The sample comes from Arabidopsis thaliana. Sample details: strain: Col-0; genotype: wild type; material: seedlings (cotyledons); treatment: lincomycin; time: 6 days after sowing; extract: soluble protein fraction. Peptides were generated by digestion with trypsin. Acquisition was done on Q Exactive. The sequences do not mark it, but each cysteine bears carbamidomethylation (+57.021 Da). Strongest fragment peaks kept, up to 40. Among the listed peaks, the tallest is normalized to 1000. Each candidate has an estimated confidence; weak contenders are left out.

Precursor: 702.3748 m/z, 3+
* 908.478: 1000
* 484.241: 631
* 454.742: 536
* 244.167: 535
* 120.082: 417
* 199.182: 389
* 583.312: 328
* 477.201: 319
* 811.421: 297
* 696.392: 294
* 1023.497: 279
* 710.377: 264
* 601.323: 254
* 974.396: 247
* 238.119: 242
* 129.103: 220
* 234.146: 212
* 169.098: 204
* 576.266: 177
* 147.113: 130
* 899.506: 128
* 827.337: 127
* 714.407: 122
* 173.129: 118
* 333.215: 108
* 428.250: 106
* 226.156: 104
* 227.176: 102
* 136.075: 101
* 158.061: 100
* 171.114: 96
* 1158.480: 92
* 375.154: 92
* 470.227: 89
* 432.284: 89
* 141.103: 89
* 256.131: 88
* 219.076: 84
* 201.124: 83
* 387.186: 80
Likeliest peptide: LIGTDTIPASLDPTYDVVSK
Probability correct: 0.99
Elemental formula: C94H153N21O33
Calculated monoisotopic mass: 2104.0940 Da
Bonds covered: 11 of 19
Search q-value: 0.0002
Protein's organism: Arabidopsis thaliana
Observed mass: 2104.103 Da
Order not shown by the fragments: G3-T6, P8-L11, Y15-D16
Interpreted peaks: y1-H2O (129.103) | Imm-Y (136.075) | int(PA-CO) (141.103) | y1 (147.113) | int(PA) (169.098) | int(IG) (171.114) | int(SL-CO) (173.129) | a2 (199.182) | int(SL) (201.124) | b2 (227.176) | y2 (234.146) | int(PAS-H2O) (238.119) | int(PAS) (256.131) | y3 (333.215) | int(GTDT) (375.154) | y4 (432.284) | y8++ (454.742) | int(DPTY) (477.201) | int(PASLD) (484.241) | int(PTYDV) (576.266) | b6-H2O (583.312) | b6 (601.323) | b7-H2O (696.392) | y6 (710.377) | b7 (714.407) | y7 (811.421) | y8 (908.478) | y9 (1023.497)